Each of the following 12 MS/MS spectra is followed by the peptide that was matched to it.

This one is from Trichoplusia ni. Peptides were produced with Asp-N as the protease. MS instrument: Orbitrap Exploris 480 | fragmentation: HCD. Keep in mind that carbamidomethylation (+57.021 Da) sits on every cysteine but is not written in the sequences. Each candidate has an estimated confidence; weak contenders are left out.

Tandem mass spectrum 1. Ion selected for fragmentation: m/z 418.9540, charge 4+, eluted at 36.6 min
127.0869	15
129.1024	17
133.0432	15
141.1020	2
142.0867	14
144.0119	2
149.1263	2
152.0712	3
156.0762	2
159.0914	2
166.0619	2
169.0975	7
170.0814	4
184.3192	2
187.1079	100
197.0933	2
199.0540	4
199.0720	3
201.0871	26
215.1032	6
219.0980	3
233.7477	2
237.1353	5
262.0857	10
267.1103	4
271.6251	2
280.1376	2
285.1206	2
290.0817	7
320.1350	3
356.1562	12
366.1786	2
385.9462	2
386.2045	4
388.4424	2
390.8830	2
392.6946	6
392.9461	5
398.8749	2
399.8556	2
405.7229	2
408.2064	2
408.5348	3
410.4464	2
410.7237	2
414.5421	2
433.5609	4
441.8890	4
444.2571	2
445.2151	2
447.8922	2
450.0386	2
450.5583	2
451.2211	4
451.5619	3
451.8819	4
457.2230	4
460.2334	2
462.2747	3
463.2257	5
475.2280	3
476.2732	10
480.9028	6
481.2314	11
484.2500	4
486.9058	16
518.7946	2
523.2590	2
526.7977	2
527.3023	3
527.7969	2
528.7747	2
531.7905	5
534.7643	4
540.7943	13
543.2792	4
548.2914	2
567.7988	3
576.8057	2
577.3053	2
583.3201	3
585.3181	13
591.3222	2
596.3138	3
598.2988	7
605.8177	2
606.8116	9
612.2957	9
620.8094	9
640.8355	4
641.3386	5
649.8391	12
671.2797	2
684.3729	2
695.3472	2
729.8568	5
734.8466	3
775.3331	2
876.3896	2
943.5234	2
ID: DVCEIRESTKVHEA (confidence 0.99)
PTMs: only the fixed ones
Monoisotopic mass: 1671.7886 Da
Bond coverage: 9 of 13
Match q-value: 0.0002
Ions assigned:
* 133.04 = imm(C(cam))
* 187.11 = a2
* 197.09 = b2-H2O
* 201.09 = y2-H2O
* 215.10 = b2
* 219.10 = y2
* 356.16 = y3
* 366.18 = internal VHE
* 386.20 = y7^2
* 433.56 = y11^3
* 486.91 = y12^3
* 528.77 = y9^2
* 576.81 = y10-NH3^2
* 577.31 = y10-NH3^2 iso1
* 583.32 = y5
* 585.32 = y10^2
* 640.84 = y11-H2O^2
* 641.34 = y11-H2O^2 iso1
* 649.84 = y11^2
* 684.37 = y6
* 729.86 = y12^2

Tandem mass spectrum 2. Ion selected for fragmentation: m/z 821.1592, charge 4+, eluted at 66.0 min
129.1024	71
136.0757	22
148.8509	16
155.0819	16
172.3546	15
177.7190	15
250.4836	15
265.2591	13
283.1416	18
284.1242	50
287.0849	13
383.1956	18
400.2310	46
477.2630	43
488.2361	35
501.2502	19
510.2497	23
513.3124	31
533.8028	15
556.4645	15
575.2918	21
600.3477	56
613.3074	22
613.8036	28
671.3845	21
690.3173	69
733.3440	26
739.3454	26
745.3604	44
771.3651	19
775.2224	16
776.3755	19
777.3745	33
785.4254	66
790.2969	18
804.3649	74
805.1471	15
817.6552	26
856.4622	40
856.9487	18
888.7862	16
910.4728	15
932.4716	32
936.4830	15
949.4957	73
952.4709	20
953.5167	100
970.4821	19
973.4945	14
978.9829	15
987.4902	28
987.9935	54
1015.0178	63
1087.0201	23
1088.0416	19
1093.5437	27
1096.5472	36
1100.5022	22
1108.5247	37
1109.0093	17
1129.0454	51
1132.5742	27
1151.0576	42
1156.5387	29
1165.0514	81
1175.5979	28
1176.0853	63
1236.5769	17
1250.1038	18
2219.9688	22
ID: DSMRSNLKSAYMNASQRSSTLPANASLPRQ (confidence 0.99)
PTMs: none
Monoisotopic mass: 3280.6041 Da
Bond coverage: 15 of 29
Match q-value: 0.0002
Ions assigned:
* 136.08 = imm(Y)
* 283.14 = internal PAN
* 400.23 = y3
* 477.26 = y9^2
* 501.25 = b9-H2O^2
* 510.25 = b9^2
* 513.31 = y4
* 533.80 = y10^2
* 600.35 = y5
* 671.38 = y6
* 739.35 = b20^3
* 776.38 = a7
* 785.43 = y7
* 804.36 = b7
* 856.46 = y8
* 856.95 = y16^2
* 932.47 = b8
* 936.48 = y9-NH3
* 949.50 = y18^2
* 953.52 = y9
* 1015.02 = y19^2
* 1088.04 = y20-NH3^2
* 1096.55 = y20^2
* 1108.52 = b20^2
* 1156.54 = b21-NH3^2
* 1165.05 = b21^2
* 1236.58 = b11-NH3

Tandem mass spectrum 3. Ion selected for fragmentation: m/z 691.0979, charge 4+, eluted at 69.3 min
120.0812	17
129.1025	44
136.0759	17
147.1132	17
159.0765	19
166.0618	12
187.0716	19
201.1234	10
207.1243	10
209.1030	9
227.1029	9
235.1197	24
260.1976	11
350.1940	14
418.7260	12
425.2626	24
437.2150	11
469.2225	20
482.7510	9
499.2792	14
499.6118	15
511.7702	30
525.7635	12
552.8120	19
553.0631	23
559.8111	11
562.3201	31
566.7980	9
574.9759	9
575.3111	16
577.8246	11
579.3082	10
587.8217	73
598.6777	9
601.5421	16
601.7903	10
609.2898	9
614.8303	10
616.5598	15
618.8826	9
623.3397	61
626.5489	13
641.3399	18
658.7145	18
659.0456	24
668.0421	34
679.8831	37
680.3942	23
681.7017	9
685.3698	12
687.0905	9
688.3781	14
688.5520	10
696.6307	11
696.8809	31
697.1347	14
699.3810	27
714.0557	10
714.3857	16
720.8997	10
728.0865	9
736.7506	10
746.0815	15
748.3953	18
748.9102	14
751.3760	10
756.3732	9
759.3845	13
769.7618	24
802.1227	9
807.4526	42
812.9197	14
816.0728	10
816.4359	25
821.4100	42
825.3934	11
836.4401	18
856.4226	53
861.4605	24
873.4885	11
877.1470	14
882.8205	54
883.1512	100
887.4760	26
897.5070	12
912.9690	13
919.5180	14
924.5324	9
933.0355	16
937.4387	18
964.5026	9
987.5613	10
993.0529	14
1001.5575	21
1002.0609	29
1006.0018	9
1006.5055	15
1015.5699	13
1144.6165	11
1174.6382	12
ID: DAIHDKAGEISEDVHEKASGFGHAIK (confidence 0.99)
PTMs: none
Monoisotopic mass: 2760.3467 Da
Bond coverage: 14 of 25
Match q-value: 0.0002
Ions assigned:
* 120.08 = imm(F)
* 129.10 = y1-H2O
* 147.11 = y1
* 159.08 = a2
* 187.07 = b2
* 260.20 = y2
* 437.22 = b4
* 469.22 = b9^2
* 499.28 = y10-H2O^2
* 525.76 = b10^2
* 641.34 = y12^2
* 748.40 = y14^2
* 751.38 = b7
* 816.44 = y8
* 821.41 = y23^3
* 856.42 = y16^2
* 887.48 = y9
* 912.97 = y17^2
* 937.44 = b9
* 1006.00 = y19^2
* 1006.51 = y19^2 iso1
* 1015.57 = y10
* 1144.62 = y11

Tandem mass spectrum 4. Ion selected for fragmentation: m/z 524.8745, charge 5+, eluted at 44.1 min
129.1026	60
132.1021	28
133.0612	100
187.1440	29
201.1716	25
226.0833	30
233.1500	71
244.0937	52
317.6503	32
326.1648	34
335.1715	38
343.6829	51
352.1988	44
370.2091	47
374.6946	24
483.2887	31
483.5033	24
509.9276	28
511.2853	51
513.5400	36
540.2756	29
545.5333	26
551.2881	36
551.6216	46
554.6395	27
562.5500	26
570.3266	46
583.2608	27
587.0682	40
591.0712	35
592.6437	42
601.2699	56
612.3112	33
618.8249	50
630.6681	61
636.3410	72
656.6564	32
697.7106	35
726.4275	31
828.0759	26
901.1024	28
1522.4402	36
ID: DQNRSILAAHKEKQNDTTSIHTI (confidence 0.90)
PTMs: none
Monoisotopic mass: 2619.3365 Da
Bond coverage: 9 of 22
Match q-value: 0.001
Ions assigned:
* 132.10 = y1
* 226.08 = b2-H2O
* 233.15 = y2
* 244.09 = b2
* 352.20 = y3-H2O
* 370.21 = y3
* 483.29 = y4
* 551.29 = y14^3
* 551.62 = y14^3 iso1
* 570.33 = y5
* 583.26 = b5-H2O
* 601.27 = b5
* 636.34 = y17^3

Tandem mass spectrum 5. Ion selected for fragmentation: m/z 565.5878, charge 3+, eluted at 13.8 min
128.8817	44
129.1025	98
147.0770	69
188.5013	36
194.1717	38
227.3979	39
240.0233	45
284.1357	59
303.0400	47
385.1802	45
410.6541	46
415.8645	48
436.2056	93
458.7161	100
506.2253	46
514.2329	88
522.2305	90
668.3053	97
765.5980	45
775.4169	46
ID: DKMCRAHQPADTHQ (confidence 0.90)
PTMs: only the fixed ones
Monoisotopic mass: 1693.7413 Da
Bond coverage: 4 of 13
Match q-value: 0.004
Ions assigned:
* 147.08 = y1
* 284.14 = y2
* 385.18 = y3
* 514.23 = b8^2
* 522.23 = internal PADTH
* 668.31 = y6

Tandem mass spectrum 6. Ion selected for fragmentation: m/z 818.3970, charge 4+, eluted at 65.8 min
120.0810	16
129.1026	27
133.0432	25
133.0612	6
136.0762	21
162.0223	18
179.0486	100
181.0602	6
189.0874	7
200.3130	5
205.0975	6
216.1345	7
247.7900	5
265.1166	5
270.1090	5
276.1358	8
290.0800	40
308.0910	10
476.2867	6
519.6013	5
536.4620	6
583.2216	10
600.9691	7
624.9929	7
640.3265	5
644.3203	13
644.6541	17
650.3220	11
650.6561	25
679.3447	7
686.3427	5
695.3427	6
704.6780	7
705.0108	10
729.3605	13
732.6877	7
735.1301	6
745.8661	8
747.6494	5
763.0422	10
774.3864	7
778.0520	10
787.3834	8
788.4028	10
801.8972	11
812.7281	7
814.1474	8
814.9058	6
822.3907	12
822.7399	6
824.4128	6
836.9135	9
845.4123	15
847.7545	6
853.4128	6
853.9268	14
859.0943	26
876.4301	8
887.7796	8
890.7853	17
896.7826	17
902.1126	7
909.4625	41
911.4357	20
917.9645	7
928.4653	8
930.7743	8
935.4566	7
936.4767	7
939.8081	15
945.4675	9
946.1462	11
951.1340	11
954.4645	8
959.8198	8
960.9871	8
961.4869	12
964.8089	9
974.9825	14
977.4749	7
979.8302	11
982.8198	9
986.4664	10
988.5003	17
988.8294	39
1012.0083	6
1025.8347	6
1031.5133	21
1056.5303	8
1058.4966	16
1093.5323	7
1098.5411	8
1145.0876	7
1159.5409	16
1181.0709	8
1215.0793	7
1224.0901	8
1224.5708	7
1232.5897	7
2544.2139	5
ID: DTATAGHGRRTQHNVSKMYTFSKIFGAEC (confidence 0.99)
PTMs: only the fixed ones
Monoisotopic mass: 3269.5458 Da
Bond coverage: 15 of 28
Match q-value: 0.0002
Ions assigned:
* 120.08 = imm(F)
* 133.04 = imm(C(cam))
* 136.08 = imm(Y)
* 179.05 = y1
* 189.09 = a2
* 205.10 = internal FG
* 216.13 = internal SK
* 265.12 = internal YT
* 270.11 = b3-H2O
* 276.14 = internal FGA
* 290.08 = y2-H2O
* 308.09 = y2
* 476.29 = internal FSKI
* 583.22 = y5
* 650.32 = b18^3
* 686.34 = b13-H2O^2
* 695.34 = b13^2
* 704.68 = b19^3
* 705.01 = b19^3 iso1
* 787.38 = b21^3
* 801.90 = b15^2
* 814.15 = precursor-NH3^4
* 824.41 = y7
* 836.91 = b16-NH3^2
* 845.41 = b16^2
* 859.09 = b23^3
* 896.78 = b24^3
* 909.46 = b17^2
* 911.44 = y8
* 961.49 = y25^3
* 964.81 = b26^3
* 974.98 = b18^2
* 988.50 = b27^3
* 988.83 = b27^3 iso1
* 1031.51 = b28^3
* 1056.53 = b19^2
* 1058.50 = y9
* 1098.54 = b20-NH3^2
* 1159.54 = y10
* 1215.08 = b22-H2O^2
* 1224.09 = b22^2

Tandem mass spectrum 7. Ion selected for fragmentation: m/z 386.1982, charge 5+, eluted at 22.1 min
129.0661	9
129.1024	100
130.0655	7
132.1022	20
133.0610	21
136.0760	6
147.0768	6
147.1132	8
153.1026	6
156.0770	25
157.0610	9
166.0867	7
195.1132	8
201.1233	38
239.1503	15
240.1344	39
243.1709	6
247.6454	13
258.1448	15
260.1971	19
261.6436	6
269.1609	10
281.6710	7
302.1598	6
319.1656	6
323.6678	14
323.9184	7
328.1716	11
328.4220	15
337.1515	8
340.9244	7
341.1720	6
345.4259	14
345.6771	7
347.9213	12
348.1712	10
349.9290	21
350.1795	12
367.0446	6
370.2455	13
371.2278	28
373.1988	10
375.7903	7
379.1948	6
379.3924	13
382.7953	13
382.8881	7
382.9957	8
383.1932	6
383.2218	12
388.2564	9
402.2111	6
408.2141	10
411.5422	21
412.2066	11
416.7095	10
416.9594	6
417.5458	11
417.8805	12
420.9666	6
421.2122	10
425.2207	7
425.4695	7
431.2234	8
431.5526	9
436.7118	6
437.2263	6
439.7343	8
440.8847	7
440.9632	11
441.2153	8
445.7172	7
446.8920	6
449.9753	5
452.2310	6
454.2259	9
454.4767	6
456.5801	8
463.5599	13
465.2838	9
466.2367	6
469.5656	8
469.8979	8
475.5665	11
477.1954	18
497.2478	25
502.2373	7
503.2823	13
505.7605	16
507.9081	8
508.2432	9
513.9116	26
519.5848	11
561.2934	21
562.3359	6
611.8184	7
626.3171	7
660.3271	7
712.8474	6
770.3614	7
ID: DIRHDRAEKESSDQKL (confidence 0.99)
PTMs: none
Monoisotopic mass: 1925.9555 Da
Bond coverage: 8 of 15
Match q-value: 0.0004
Ions assigned:
* 132.10 = y1
* 201.12 = a2
* 243.17 = y2-NH3
* 260.20 = y2
* 261.64 = b4^2
* 370.25 = y3-H2O
* 371.23 = y3-NH3
* 382.80 = precursor-NH3^5
* 383.00 = precursor-NH3^5 iso1
* 383.19 = precursor-NH3^5 iso2
* 388.26 = y3
* 417.55 = b10^3
* 417.88 = b10^3 iso1
* 475.57 = b12^3
* 497.25 = b8^2
* 503.28 = y4
* 513.91 = b13^3
* 561.29 = b9^2
* 660.33 = y6-NH3
* 712.85 = b12^2
* 770.36 = b13^2

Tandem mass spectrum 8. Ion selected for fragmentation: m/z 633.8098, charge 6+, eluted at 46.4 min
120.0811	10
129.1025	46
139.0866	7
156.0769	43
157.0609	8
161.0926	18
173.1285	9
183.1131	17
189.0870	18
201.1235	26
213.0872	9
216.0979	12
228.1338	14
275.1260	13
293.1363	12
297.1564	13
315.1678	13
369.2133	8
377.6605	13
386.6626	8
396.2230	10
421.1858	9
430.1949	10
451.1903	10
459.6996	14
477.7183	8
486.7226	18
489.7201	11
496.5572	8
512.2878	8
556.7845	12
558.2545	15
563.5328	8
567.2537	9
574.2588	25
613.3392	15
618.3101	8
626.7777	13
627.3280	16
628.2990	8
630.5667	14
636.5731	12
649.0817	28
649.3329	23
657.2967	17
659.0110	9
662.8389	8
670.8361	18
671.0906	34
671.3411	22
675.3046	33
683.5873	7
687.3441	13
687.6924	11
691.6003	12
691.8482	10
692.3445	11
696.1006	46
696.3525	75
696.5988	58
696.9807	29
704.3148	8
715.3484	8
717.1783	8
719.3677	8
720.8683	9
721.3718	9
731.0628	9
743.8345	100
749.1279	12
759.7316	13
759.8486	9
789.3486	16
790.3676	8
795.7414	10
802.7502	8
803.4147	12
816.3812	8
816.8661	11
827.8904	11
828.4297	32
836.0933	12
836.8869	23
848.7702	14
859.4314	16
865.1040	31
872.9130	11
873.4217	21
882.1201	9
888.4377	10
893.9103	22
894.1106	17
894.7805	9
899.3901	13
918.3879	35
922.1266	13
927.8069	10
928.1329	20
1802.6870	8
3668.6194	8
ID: DSRSQTNEVTSSTESKSVIGRDDTNFKSQTVTRH (confidence 0.90)
PTMs: none
Monoisotopic mass: 3796.8212 Da
Bond coverage: 13 of 33
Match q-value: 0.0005
Ions assigned:
* 120.08 = imm(F)
* 156.08 = y1
* 386.66 = b7-NH3^2
* 451.19 = b8-NH3^2
* 459.70 = b8^2
* 512.29 = y4
* 574.26 = b5
* 613.34 = y5
* 657.30 = b6-H2O
* 675.30 = b6
* 687.69 = y18^3
* 789.35 = b7
* 828.43 = y7
* 836.09 = y22^3
* 865.10 = y23^3
* 872.91 = y15-NH3^2
* 873.42 = y15-NH3^2 iso1
* 894.11 = y24^3
* 918.39 = b8
* 927.81 = y25^3

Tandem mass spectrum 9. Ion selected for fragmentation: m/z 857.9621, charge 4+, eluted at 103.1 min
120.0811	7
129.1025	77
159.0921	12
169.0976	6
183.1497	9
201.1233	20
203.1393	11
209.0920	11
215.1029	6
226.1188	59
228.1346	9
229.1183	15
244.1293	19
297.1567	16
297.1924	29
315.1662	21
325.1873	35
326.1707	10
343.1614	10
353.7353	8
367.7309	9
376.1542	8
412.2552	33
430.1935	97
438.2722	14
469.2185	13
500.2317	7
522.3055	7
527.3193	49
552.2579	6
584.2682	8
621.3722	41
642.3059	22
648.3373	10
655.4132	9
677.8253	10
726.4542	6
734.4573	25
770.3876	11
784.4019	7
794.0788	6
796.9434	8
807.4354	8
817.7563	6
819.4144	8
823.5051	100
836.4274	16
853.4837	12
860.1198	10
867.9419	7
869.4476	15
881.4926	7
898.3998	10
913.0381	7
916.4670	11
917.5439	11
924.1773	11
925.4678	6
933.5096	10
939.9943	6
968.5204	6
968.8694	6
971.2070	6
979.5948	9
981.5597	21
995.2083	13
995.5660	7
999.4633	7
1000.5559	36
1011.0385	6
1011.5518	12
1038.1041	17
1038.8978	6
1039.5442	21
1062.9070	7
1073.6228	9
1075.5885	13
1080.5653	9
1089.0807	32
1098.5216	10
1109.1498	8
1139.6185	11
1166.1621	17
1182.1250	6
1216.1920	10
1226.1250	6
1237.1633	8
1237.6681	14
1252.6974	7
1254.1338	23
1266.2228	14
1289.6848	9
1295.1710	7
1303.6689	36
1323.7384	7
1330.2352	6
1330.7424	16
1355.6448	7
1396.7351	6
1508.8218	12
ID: DKADPGWQTVNAALQKLGREEAAGVPAKPQVLA (confidence 0.99)
PTMs: none
Monoisotopic mass: 3427.8212 Da
Bond coverage: 21 of 32
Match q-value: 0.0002
Ions assigned:
* 159.09 = imm(W)
* 169.10 = internal PA
* 201.12 = internal TV
* 203.14 = y2
* 226.12 = b2-H2O
* 228.13 = internal QV
* 244.13 = b2
* 297.16 = b3-H2O
* 297.19 = internal PAK
* 315.17 = b3
* 325.19 = internal PQV
* 412.26 = y8^2
* 430.19 = b4
* 438.27 = internal PQVL
* 469.22 = internal PGWQ
* 500.23 = b9^2
* 522.31 = internal PAKPQ
* 527.32 = y5
* 584.27 = b6
* 621.37 = internal PAKPQV
* 642.31 = b12^2
* 655.41 = y6
* 677.83 = b13^2
* 726.45 = y7
* 796.94 = y16^2
* 823.51 = y8
* 836.43 = b24^3
* 853.48 = y17^2
* 869.45 = b25^3
* 898.40 = b8
* 979.59 = y10
* 981.56 = y19^2
* 999.46 = b9
* 1000.56 = y29^3
* 1038.10 = y20^2
* 1038.90 = y30^3
* 1073.62 = y21^2
* 1098.52 = b10
* 1109.15 = y22^2
* 1166.16 = y23^2
* 1254.13 = b24^2
* 1266.22 = y25^2
* 1295.17 = b25-NH3^2
* 1303.67 = b25^2
* 1330.24 = y26^2
* 1330.74 = y26^2 iso1

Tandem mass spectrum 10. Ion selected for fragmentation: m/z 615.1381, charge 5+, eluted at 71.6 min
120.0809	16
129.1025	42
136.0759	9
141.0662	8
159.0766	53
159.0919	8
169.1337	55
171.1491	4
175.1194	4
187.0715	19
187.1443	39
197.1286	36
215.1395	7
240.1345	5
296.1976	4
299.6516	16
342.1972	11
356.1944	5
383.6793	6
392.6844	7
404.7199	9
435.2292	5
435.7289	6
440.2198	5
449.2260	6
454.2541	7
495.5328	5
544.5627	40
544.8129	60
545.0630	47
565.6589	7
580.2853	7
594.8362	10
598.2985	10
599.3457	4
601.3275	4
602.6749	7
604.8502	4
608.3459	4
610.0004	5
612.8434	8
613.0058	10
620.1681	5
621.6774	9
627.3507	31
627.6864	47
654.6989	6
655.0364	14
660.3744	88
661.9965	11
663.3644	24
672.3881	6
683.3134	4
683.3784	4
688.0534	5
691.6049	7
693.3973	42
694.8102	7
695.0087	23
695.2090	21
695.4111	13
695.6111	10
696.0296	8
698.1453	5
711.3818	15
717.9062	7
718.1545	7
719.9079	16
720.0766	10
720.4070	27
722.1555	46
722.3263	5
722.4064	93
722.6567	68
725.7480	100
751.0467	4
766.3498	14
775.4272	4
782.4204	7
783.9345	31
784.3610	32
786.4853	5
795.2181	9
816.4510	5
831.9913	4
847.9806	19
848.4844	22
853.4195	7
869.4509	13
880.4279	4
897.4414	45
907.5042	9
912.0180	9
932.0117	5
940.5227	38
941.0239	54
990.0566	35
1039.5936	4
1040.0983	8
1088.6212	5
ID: DAPNRETLPVVGQKQIHNRIQQLNFR (confidence 0.99)
PTMs: none
Monoisotopic mass: 3070.6537 Da
Bond coverage: 14 of 25
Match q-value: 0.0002
Ions assigned:
* 120.08 = imm(F)
* 159.08 = a2
* 175.12 = y1
* 187.07 = b2
* 296.20 = internal PVV
* 356.19 = internal QLN
* 383.68 = b7-H2O^2
* 392.68 = b7^2
* 440.22 = b8-H2O^2
* 449.23 = b8^2
* 565.66 = y13^3
* 594.84 = y9^2
* 598.30 = internal PNRET
* 608.35 = y14^3
* 627.35 = y15^3
* 627.69 = y15^3 iso1
* 660.37 = y16^3
* 663.36 = y10^2
* 683.31 = b6
* 693.40 = y17^3
* 711.38 = internal PNRETL
* 719.91 = y11^2
* 720.41 = y11^2 iso1
* 725.75 = y18^3
* 766.35 = b7-H2O
* 775.43 = y12-NH3^2
* 783.93 = y12^2
* 784.36 = b7
* 847.98 = y13^2
* 848.48 = y13^2 iso1
* 869.45 = a8
* 897.44 = b8
* 912.02 = y14^2
* 932.01 = y15-NH3^2
* 940.52 = y15^2
* 941.02 = y15^2 iso1
* 990.06 = y16^2
* 1039.59 = y17^2
* 1040.10 = y17^2 iso1

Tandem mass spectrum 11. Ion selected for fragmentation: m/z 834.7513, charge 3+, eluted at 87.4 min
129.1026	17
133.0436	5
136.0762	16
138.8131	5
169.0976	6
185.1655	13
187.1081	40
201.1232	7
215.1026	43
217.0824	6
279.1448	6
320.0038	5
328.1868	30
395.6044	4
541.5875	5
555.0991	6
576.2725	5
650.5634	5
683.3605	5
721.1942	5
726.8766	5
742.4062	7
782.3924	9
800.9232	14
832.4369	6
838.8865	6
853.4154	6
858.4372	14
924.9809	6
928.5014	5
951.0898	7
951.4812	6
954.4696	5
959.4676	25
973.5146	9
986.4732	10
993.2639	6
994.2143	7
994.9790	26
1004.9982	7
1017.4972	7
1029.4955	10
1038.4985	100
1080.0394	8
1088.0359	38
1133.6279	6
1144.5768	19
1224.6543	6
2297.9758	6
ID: DVLVSASDDYSLRLWGPRTHQS (confidence 0.90)
PTMs: none
Monoisotopic mass: 2501.2299 Da
Bond coverage: 8 of 21
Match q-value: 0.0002
Ions assigned:
* 136.08 = imm(Y)
* 187.11 = a2
* 201.12 = internal SL
* 215.10 = b2
* 217.08 = y2-NH3
* 328.19 = b3
* 782.39 = y7
* 800.92 = y13^2
* 858.44 = y14^2
* 959.47 = y16^2
* 986.47 = y17-NH3^2
* 994.98 = y17^2
* 1029.50 = y18-H2O^2
* 1038.50 = y18^2
* 1088.04 = y19^2
* 1144.58 = y20^2

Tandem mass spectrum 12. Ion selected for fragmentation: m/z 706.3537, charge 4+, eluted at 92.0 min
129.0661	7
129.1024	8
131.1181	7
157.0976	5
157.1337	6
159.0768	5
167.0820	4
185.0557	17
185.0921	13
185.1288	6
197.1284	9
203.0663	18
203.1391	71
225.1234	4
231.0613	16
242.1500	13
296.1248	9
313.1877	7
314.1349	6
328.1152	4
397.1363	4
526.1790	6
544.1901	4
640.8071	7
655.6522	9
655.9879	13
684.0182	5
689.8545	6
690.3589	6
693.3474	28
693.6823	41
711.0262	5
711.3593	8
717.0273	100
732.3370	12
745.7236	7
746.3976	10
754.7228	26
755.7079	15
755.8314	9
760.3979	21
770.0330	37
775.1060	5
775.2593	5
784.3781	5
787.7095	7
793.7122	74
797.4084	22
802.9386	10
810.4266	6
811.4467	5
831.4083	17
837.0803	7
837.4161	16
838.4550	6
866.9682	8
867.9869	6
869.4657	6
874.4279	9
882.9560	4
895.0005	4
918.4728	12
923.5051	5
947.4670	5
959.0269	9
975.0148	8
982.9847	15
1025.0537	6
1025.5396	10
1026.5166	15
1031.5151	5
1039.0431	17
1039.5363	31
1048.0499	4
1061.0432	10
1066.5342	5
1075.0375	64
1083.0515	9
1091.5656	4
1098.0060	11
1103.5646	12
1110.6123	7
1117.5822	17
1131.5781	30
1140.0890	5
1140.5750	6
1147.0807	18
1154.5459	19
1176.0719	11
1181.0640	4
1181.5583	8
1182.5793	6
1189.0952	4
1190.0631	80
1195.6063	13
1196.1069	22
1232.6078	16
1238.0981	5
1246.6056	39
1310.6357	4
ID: DDPSECAILHRSEPTRMQALALQLA (confidence 0.90)
PTMs: only the fixed ones
Monoisotopic mass: 2821.3851 Da
Bond coverage: 10 of 24
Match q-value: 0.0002
Ions assigned:
* 185.13 = y2-H2O
* 203.07 = a2
* 203.14 = y2
* 231.06 = b2
* 296.12 = internal PSE-H2O
* 313.19 = y3-H2O
* 314.13 = internal PSE
* 328.12 = b3
* 397.14 = b4-H2O
* 526.18 = b5-H2O
* 544.19 = b5
* 732.34 = b19^3
* 755.83 = b13^2
* 770.03 = b20^3
* 775.26 = b7
* 793.71 = b21^3
* 831.41 = b22^3
* 959.03 = y17-H2O^2
* 1098.01 = b19^2
* 1154.55 = b20^2
* 1181.06 = b21-H2O^2
* 1181.56 = b21-NH3^2
* 1190.06 = b21^2
* 1196.11 = y21-NH3^2
* 1238.10 = b22-NH3^2
* 1246.61 = b22^2
* 1310.64 = b23^2